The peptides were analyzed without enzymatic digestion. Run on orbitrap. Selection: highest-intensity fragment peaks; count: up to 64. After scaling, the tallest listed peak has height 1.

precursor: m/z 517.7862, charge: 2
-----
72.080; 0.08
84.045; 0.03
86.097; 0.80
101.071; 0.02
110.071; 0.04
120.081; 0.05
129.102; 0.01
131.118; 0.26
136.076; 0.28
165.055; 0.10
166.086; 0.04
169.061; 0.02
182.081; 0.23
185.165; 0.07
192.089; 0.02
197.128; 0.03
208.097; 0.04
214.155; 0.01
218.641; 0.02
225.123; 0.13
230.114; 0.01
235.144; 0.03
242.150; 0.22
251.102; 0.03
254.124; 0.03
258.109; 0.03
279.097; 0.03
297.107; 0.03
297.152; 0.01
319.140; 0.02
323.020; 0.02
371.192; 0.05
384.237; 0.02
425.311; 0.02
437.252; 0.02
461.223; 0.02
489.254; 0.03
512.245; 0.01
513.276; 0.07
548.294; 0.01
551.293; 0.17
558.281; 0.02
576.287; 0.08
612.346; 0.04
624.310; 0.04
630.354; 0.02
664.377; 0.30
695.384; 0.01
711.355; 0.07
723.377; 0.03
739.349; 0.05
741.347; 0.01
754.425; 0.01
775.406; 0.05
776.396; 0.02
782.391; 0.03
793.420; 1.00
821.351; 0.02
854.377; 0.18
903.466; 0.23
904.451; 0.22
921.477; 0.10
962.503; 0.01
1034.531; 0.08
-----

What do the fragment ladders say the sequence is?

Precursor m/z 517.7862, charge 2+, neutral mass 1033.558 Da.

y ions read from the C-terminal end; the starting point is water plus a proton (19.018):
y1 182.081: +163.063 = Y
y3 437.252: +255.171 = a gap that may be R + V (this step gives no order)
y4 551.293: +114.041 = N
y5 664.377: +113.084 = L/I
y6 793.420: +129.043 = E
y7 921.477: +128.057 = Q
Taking the last y ion from MH+ leaves 113.09 = L/I

b series from the N-terminal end, starting value H+ (1.007):
b2 242.150: +241.143 = a gap that may be L/I + Q (this step gives no order)
b3 371.192: +129.042 = E
b? 754.425: +383.233 = residues not identified by this step
Last b ion to MH+ minus water: 262.13 = a gap that may be V + Y (this step gives no order)

Given the precursor mass, the b ion at 754.425 and the y ion at 437.252 break bonds that are 156.10 apart: R
Given the precursor mass, the b ion at 754.425 and the y ion at 182.081 break bonds that are 99.07 apart: V

Calculated mass 1033.556 Da; matched peptide LQEINRVY. Caveat: nothing in these steps tells L from I.

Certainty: 99%
Fragment annotation: [(182.081, "y1"), (437.252, "y3"), (551.293, "y4"), (664.377, "y5"), (793.420, "y6"), (921.477, "y7"), (242.150, "b2"), (371.192, "b3"), (754.425, "b6"), (775.406, "y6-H2O"), (776.396, "y6-NH3"), (903.466, "y7-H2O"), (904.451, "y7-NH3"), (225.123, "b2-NH3"), (214.155, "a2"), (230.114, "int QE-CO"), (258.109, "int QE"), (384.237, "int INR"), (513.276, "int EINR"), (72.080, "V immonium"), (84.045, "E-H2O immonium"), (86.097, "L/I immonium"), (101.071, "Q immonium"), (136.076, "Y immonium")]